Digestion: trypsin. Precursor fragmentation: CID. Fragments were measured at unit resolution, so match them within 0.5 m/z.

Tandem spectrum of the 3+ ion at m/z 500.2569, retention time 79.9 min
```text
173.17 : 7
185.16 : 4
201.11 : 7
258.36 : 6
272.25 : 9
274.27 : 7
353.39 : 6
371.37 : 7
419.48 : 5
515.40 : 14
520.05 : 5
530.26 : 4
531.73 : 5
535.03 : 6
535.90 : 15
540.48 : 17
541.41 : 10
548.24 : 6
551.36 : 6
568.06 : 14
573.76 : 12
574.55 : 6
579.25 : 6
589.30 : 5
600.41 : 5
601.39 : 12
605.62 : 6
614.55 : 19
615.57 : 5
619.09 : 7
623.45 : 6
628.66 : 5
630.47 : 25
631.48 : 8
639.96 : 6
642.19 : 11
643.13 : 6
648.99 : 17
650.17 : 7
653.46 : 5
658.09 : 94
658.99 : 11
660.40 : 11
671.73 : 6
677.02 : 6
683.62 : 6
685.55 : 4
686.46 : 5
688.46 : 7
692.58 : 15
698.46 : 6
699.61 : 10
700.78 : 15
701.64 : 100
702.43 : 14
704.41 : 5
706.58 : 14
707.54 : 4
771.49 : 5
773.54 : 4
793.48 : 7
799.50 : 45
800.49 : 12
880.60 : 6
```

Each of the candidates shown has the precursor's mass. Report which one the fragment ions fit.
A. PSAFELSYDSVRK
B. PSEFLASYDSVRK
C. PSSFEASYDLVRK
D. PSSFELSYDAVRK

The answer is PSSFEASYDLVRK, option C.

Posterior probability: 0.99
Labelled peaks: 185.16 b2 | 272.25 b3 | 515.40 y4 | 530.26 b5-H2O | 540.48 b10-H2O++ | 548.24 b5 | 614.55 y10++ | 630.47 y5 | 631.48 y5 isotope | 648.99 y11-H2O++ | 658.09 y11++ | 677.02 b12++ | 692.58 y12-H2O++ | 701.64 y12++ | 793.48 y6 | 880.60 y7